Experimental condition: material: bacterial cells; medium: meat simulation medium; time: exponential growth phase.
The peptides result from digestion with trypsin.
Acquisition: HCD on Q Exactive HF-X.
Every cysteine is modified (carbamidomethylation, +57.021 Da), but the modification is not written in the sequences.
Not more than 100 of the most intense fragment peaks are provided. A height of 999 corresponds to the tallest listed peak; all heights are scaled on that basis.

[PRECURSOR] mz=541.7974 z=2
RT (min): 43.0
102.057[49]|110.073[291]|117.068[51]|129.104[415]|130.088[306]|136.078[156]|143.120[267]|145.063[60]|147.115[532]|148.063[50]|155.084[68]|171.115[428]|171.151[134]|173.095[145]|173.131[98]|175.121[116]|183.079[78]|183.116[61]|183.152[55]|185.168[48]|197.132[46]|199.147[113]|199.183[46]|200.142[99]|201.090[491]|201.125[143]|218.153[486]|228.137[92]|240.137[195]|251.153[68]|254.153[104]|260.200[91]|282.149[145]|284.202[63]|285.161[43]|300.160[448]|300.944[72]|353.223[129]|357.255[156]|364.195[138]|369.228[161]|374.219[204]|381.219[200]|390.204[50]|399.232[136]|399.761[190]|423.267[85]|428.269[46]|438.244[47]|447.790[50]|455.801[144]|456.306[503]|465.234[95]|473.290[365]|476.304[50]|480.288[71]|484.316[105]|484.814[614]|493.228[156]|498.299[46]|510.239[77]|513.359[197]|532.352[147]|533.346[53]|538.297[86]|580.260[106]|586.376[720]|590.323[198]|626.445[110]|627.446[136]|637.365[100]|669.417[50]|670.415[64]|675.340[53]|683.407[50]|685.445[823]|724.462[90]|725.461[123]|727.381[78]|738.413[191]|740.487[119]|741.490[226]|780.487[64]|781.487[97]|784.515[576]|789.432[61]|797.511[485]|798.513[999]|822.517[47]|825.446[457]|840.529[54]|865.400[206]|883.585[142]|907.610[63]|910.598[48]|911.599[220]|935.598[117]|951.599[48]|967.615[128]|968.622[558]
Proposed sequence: GSLSTVDYLK (90%)
Mods: none
Calculated monoisotopic mass: 1081.5655 Da
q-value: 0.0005
Protein's organism: Carnobacterium divergens
Precursor neutral mass: 1081.580 Da
Stretches of unproven order: G1-S2
Ions assigned: 117.068 [a2], 129.104 [y1-H2O], 130.088 [y1-NH3], 136.078 [Imm-Y], 145.063 [b2], 147.115 [y1], 240.137 [b3-H2O], 260.200 [y2], 423.267 [y3], 538.297 [y4], 637.365 [y5], 738.413 [y6], 825.446 [y7]
Further peaks fit a co-eluting peptide: EAVVVIVAQR (2+, m/z 542.34): 175.121 [y1], 201.090 [b2], 300.160 [b3], 374.219 [y3], 399.232 [b4], 473.290 [y4], 498.299 [b5], 586.376 [y5], 685.445 [y6], 784.515 [y7], 883.585 [y8]